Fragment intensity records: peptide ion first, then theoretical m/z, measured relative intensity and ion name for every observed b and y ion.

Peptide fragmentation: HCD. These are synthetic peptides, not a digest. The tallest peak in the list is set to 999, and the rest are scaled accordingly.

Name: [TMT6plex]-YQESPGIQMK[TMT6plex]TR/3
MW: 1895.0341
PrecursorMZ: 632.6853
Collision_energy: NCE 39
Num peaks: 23
175.12 999 y1+
276.17 115 y2+
382.74 38 y4++
393.23 461 b1+
446.77 77 y5++
503.31 38 y6++
521.29 423 b2+
580.34 884 y8++
623.86 692 y9++
650.33 692 b3+
688.38 154 y10++
737.37 615 b4+
752.41 384 y11++
764.47 154 y4+
810.94 77 b10++
861.47 461 b11++
891.44 615 b6+
1004.53 154 b7+
1062.63 77 y7+
1132.58 38 b8+
1159.68 307 y8+
1246.71 115 y9+
1375.76 77 y10+

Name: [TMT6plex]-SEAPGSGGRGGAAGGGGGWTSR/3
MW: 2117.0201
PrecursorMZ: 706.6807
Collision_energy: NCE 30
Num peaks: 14
175.12 250 y1+
446.24 500 b2+
514.77 500 b9++
517.28 749 b3+
785.38 500 b18++
801.38 999 y19++
834.39 500 y9+
836.90 999 y20++
878.42 500 b19++
901.42 250 y21++
905.42 250 y10+
928.95 500 b20++
972.46 500 b21++
1090.50 500 y13+

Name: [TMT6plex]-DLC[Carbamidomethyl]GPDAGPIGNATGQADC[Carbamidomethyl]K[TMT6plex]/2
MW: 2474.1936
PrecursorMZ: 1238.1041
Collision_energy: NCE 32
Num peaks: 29
345.20 310 b1+
376.28 170 y1+
458.28 220 b2+
536.31 809 y2+
618.31 310 b3+
651.33 160 y3+
675.33 210 b4+
722.37 210 y4+
730.87 30 y12++
772.39 30 b5+
850.43 70 y5+
887.41 999 b6+
900.94 40 y16++
907.45 220 y6+
958.45 290 b7+
1008.50 170 y7+
1015.47 250 b8+
1079.54 120 y8+
1112.52 30 b9+
1193.58 80 y9+
1225.61 150 b10+
1250.60 220 y10+
1282.63 40 b11+
1363.68 20 y11+
1396.67 70 b12+
1460.74 90 y12+
1467.71 40 b13+
1517.76 80 y13+
1588.80 110 y14+

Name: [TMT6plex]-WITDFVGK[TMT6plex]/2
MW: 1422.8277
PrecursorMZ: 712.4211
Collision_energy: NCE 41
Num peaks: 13
376.28 290 y1+
416.25 879 b1+
433.30 639 y2+
529.33 270 b2+
532.37 250 y3+
630.38 120 b3+
679.43 450 y4+
745.41 999 b4+
794.46 190 y5+
892.48 340 b5+
895.51 390 y6+
991.55 150 b6+
1008.59 290 y7+

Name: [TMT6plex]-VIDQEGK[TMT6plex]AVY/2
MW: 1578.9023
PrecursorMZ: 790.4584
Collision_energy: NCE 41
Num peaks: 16
182.08 20 y1+
329.24 949 b1+
442.32 300 b2+
557.35 999 b3+
614.87 250 b7++
650.39 130 b8++
685.41 180 b4+
699.92 40 b9++
709.44 90 y4+
766.47 180 y5+
814.45 200 b5+
871.47 130 b6+
895.51 60 y6+
1023.57 90 y7+
1138.59 60 y8+
1251.68 50 y9+

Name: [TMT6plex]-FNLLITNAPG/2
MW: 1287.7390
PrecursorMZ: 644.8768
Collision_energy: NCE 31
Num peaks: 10
173.09 999 y2+
244.13 180 y3+
377.24 20 b1+
491.28 30 b2+
604.37 250 b3+
717.45 559 b4+
830.53 380 b5+
931.58 120 b6+
1045.62 190 b7+
1116.66 350 b8+